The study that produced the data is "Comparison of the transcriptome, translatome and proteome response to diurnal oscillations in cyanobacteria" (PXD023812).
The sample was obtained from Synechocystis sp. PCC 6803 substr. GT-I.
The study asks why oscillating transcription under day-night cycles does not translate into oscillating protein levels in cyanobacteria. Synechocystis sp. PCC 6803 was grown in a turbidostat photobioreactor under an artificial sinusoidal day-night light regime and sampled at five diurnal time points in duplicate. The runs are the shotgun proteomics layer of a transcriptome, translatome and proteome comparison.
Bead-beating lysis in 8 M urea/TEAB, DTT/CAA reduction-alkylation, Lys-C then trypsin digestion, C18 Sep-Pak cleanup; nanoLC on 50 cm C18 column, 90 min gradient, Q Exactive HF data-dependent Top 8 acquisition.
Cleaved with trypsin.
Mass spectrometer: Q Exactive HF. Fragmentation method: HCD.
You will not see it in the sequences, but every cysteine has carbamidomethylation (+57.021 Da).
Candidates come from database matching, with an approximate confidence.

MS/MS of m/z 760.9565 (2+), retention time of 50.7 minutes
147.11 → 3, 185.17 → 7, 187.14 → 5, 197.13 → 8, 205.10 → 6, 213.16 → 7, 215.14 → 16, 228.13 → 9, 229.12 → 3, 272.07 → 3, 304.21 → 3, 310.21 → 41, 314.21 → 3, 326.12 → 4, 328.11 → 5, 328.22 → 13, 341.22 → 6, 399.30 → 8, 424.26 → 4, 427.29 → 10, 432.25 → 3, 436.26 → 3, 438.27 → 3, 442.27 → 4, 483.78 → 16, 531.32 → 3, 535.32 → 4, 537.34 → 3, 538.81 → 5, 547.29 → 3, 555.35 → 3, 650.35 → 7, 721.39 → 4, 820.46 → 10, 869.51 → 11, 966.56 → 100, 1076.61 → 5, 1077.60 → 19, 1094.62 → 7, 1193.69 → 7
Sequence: LTIVQPPQIVDAVK
Certainty: confident
Other possibilities: n/a
Mods: none | Chemical formula: C70H121N17O20 | Theoretical neutral mass: 1519.8974 Da | Bonds covered: 8 of 13 | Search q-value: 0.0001 | Protein: Pyruvate dehydrogenase E1 beta subunit (pdhB, P73405) | Residues: 307-320 | Protein's organism: Synechocystis sp. | Observed mass: 1519.898 Da | Order not fixed by the main ion series: L1-T2, P7-I9, D11-V13
Peak identities: y1 at 147.11, int IV-CO at 185.17, a2 at 187.14, b2-H2O at 197.13, int IV at 213.16, b2 at 215.14, int VQ at 228.13, b3-H2O at 310.21, int TIV at 314.21, b3 at 328.22, int IVQ at 341.22, a4 at 399.30, b4 at 427.29, y4 at 432.25, int PPQI at 436.26, int IVQP at 438.27, int TIVQ at 442.27, y9(2+) at 483.78, y5 at 531.32, int PPQIV at 535.32, b5-H2O at 537.34, y10-H2O(2+) at 538.81, b5 at 555.35, int PPQIVD at 650.35, y8 at 869.51, y9 at 966.56, y10-H2O at 1076.61, y10-NH3 at 1077.60, y10 at 1094.62, y11 at 1193.69